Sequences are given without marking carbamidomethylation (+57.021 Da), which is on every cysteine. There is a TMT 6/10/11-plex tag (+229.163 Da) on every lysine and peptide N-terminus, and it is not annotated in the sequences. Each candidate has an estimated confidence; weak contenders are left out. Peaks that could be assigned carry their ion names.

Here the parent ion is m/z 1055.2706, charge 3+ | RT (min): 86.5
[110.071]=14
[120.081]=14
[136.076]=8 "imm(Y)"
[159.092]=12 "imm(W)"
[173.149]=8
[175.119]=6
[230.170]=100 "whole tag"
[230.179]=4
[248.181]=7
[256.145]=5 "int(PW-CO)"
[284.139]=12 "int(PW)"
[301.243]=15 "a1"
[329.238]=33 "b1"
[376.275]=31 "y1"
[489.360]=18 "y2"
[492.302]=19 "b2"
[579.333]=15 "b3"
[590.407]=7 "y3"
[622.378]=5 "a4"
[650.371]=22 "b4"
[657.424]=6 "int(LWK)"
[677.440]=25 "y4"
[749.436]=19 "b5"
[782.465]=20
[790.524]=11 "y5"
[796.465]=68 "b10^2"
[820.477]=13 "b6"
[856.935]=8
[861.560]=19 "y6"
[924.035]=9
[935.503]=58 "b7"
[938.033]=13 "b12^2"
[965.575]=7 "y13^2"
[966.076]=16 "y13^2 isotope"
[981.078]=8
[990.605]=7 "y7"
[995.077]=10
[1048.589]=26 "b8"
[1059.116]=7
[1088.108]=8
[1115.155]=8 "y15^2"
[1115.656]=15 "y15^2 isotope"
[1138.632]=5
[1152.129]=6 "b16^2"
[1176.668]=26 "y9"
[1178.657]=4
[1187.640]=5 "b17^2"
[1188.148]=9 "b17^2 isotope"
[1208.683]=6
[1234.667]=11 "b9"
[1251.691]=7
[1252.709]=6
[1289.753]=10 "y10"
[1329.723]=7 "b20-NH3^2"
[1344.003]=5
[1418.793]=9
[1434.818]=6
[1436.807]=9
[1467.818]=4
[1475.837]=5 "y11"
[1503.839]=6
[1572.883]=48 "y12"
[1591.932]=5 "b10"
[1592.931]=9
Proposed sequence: VYSAVADLWKPWLGEEAISTLK, very strong, 99%
Modified residues: only the fixed ones
Cleavages seen: 20 of 21
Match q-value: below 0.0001
Source protein: Cyclic GMP-AMP phosphodiesterase SMPDL3A (Smpdl3a, P70158)
Observed mass: 3162.790 Da
Order not fixed by the main ion series: G14-E15

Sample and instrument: Sampled organism(s): Mus musculus. The sample: strain: C57BL/6N; sex: male and female mixed in TMT set. Digestion enzyme: trypsin. MS2 spectra: HCD, acquired on Orbitrap Exploris 240.